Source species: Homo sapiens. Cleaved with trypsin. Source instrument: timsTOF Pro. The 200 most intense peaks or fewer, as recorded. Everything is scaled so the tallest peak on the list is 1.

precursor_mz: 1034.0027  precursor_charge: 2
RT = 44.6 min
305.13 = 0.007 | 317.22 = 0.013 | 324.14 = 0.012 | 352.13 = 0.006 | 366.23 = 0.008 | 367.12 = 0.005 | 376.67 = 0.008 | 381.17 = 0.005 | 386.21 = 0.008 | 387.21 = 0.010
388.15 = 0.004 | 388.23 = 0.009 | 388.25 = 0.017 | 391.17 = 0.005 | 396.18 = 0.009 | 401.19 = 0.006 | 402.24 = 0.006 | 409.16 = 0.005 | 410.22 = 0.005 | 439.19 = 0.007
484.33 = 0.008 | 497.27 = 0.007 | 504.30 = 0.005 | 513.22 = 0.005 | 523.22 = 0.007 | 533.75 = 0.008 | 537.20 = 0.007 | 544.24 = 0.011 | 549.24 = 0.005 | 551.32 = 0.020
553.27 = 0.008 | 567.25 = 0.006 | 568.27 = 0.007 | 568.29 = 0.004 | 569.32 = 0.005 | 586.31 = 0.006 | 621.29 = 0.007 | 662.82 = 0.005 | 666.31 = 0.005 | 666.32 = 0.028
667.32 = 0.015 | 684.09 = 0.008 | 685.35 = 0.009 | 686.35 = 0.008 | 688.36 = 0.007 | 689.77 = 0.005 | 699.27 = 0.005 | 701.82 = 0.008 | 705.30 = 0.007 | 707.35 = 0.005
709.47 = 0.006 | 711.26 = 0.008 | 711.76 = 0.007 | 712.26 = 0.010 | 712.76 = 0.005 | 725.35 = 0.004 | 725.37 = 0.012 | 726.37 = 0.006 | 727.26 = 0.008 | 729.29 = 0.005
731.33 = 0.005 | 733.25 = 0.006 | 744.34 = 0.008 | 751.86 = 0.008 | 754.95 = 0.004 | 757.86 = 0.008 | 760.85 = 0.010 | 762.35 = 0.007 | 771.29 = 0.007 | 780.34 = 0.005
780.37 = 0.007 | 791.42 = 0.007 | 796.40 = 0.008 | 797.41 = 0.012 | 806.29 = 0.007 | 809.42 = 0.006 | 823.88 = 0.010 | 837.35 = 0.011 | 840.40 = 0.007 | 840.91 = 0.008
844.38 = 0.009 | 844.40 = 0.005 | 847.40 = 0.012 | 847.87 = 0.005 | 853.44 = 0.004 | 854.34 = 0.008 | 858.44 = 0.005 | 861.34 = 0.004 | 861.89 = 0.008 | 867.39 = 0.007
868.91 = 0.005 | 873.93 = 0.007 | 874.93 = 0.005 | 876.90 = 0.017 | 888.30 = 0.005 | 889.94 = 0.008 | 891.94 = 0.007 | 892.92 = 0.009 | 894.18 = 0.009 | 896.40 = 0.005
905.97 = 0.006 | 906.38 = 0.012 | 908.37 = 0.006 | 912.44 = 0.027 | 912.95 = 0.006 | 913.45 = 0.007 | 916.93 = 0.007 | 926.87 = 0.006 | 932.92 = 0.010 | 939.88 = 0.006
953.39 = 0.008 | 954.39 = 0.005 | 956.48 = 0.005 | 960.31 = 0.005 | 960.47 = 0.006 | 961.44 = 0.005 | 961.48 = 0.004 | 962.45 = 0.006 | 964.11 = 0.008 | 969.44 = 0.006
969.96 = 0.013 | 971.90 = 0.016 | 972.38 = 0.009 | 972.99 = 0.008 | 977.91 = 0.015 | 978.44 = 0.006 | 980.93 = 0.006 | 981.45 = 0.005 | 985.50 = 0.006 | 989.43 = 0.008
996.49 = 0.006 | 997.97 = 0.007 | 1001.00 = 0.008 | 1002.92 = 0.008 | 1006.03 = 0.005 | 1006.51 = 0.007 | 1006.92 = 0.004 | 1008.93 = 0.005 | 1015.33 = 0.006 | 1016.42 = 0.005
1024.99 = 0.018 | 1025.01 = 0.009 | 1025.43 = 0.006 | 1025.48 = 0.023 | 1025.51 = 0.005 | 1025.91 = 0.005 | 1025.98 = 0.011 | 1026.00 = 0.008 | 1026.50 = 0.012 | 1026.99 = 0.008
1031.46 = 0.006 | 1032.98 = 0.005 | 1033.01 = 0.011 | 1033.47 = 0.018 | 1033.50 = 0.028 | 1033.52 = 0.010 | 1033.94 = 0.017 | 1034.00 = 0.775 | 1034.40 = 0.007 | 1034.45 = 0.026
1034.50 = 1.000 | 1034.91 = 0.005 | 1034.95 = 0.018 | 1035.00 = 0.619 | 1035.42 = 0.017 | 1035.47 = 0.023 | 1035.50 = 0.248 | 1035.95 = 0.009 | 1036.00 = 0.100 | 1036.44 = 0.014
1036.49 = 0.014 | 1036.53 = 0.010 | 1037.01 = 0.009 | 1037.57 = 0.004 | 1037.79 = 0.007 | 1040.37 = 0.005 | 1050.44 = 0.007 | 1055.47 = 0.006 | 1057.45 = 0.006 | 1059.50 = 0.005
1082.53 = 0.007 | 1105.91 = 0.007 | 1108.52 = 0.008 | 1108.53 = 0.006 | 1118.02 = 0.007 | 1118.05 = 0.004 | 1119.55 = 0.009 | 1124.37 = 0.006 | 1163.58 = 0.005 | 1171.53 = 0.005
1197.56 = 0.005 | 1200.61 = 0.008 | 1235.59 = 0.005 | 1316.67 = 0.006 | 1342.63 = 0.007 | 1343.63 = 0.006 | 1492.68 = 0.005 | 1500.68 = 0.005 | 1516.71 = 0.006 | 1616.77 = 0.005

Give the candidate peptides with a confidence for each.
KDHADVSNQLYAC(pam)YAIGK
P(correct): 0.99
Next best: -

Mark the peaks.
y(3): 317.22
y(4): 388.25
internal-YAC(pam): 409.16
b(5)-H2O: 549.24
y(5): 551.32
b(5): 567.25
b(12)-H2O++: 662.82
b(6): 666.32
b(6) 13C: 667.32
y(6): 725.37
y(6) 13C: 726.37
y(7): 796.40
b(8): 867.39
y(16)++: 912.44
y(17)-NH3++: 961.44
y(17)++: 969.96
b(9)-NH3: 978.44
p-H2O++: 1025.01
p-H2O++ 13C: 1025.51
p++: 1034.00
p++ 13C: 1034.50
p++ 13C2: 1035.00
p++ 13C3: 1035.50
b(10): 1108.53
y(10): 1200.61
b(12): 1342.63
b(12) 13C: 1343.63
b(13): 1516.71